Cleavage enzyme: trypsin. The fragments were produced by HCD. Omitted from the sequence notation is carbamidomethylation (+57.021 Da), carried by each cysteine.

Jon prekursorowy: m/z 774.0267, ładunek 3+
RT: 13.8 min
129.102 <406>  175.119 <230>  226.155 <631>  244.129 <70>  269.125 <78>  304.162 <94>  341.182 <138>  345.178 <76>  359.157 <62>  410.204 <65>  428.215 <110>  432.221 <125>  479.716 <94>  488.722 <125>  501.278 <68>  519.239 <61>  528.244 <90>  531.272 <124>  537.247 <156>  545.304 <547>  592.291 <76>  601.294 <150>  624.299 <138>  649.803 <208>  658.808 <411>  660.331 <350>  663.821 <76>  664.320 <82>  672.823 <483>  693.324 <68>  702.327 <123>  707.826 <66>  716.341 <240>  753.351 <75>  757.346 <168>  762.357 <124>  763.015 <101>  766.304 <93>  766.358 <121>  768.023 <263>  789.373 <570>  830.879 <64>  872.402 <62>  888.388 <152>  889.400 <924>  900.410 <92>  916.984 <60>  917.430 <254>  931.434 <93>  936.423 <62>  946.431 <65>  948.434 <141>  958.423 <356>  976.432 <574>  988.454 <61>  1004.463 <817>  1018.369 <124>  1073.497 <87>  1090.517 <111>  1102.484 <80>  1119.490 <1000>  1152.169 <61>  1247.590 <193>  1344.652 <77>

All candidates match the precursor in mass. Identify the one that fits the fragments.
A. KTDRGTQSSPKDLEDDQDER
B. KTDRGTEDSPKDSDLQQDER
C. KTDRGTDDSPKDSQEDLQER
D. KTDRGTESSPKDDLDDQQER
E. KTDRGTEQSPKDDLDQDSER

Best fit: C
Tally of matched b and y ions: 6 for A, 6 for B, 28 for C, 7 for D and 6 for E.

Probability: 0.99
Matched peaks:
1119.49 → y(9)+
889.40 → b(8)+
1004.46 → y(8)+
226.16 → internal PK
976.43 → b(9)+
789.37 → y(6)+
545.30 → y(4)+
672.82 → y(11)++
658.81 → b(12)++
958.42 → b(9)-H2O+
660.33 → y(5)+
768.02 → precursor-H2O+++
917.43 → y(7)+
716.34 → y(12)++
175.12 → y(1)+
649.80 → b(12)-H2O++
1247.59 → y(10)+
757.35 → b(7)-NH3+
537.25 → b(10)++
888.39 → b(16)++
601.29 → b(11)++
948.43 → a(9)+
341.18 → internal PKD
624.30 → y(10)++
488.72 → b(9)++
432.22 → y(3)+
702.33 → b(13)++
766.36 → b(14)++
428.22 → internal DSPK
479.72 → b(9)-H2O++
304.16 → y(2)+
900.41 → y(7)-NH3+
528.24 → b(10)-H2O++
1073.50 → b(10)+
664.32 → y(11)-H2O++ M+1
1344.65 → y(11)+
592.29 → b(11)-H2O++
345.18 → b(3)+
663.82 → y(11)-H2O++
244.13 → internal KD
501.28 → b(4)+
693.32 → b(13)-H2O++
707.83 → y(12)-NH3++
830.88 → b(15)++
936.42 → b(17)-NH3++
988.45 → y(17)++